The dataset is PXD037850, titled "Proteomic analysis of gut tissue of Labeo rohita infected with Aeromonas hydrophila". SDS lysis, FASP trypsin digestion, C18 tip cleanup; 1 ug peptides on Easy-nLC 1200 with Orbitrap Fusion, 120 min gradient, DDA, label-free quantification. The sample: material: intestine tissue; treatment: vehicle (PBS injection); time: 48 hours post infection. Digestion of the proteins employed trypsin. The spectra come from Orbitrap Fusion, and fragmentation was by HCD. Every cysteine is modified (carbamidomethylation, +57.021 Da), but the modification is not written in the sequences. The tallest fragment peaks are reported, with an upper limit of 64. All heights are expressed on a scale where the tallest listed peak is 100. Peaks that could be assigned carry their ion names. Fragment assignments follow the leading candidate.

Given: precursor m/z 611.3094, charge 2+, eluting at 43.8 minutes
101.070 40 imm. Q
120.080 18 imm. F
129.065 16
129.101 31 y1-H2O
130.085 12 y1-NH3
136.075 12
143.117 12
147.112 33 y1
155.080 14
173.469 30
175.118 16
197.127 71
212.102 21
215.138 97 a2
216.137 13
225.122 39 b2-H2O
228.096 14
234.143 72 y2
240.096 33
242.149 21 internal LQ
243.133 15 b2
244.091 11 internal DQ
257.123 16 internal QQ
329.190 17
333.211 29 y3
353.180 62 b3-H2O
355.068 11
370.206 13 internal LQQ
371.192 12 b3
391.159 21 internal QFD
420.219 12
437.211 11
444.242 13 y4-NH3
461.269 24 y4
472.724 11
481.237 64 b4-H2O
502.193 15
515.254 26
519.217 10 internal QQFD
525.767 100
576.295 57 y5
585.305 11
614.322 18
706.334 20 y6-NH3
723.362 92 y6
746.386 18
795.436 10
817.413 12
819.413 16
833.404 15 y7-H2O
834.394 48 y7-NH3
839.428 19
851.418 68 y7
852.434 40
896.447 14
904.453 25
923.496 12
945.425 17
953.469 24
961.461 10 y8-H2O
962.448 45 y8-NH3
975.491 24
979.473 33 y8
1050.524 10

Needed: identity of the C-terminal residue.
Lysine, written K.

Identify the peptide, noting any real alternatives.
#1 ELQQFDQVSK | 99%
Looks chimeric with: GLPGGPGAVGEPGR (2+, m/z 610.82): y1 175.118, y3 329.190, y5 515.254, y6 614.322, y9 839.428, y10 896.447, y11 953.469, y12 1050.524